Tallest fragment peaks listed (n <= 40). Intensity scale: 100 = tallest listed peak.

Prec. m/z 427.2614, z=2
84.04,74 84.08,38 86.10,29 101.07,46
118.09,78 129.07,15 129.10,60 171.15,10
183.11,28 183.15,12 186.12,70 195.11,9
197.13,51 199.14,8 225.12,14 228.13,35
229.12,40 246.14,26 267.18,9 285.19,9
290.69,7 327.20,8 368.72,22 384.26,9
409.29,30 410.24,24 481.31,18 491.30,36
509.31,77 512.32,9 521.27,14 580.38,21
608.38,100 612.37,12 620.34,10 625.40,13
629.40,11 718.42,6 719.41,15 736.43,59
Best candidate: [-17.0265]-QIGKVVQV, probability 99%
Elemental formula: C39H68N10O11
Monoisotopic mass: 852.5069 Da
Precursor mass error: +1.6 ppm
Share of listed intensity explained: 82%
Cleavages seen: 5 of 7
Residues whose order the peaks leave open: Q1-I2, G3-K4
Matched peaks:
a1: 84.04
imm K-NH3: 84.08
imm L/I: 86.10
imm Q: 101.07
y1: 118.09
int. VV-CO: 171.15
int. GK: 186.12
a2: 197.13
int. VV: 199.14
b2: 225.12
y2-H2O: 228.13
y2-NH3: 229.12
y2: 246.14
int. GKV: 285.19
y3-H2O: 327.20
b7²⁺: 368.72
int. GKVV: 384.26
b4: 410.24
a5: 481.31
b5-H2O: 491.30
b5: 509.31
a6: 580.38
b6: 608.38
y6-NH3: 612.37
y6: 629.40
b7-H2O: 718.42
b7-NH3: 719.41
b7: 736.43

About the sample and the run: Taxon: Homo sapiens. Recorded for this sample: run type: fraction series; strain: SK-N-MC expressing HLA-A*02:01; material: cells; health: Ewing sarcoma; treatment: interferon gamma; dose: 100 IU/mL; time: 24 h; extract: HLA class I peptides (bb7.2 immunoprecipitation); fraction: 5. No protease was added before measurement. Which instrument and fragmentation? Orbitrap Fusion and HCD.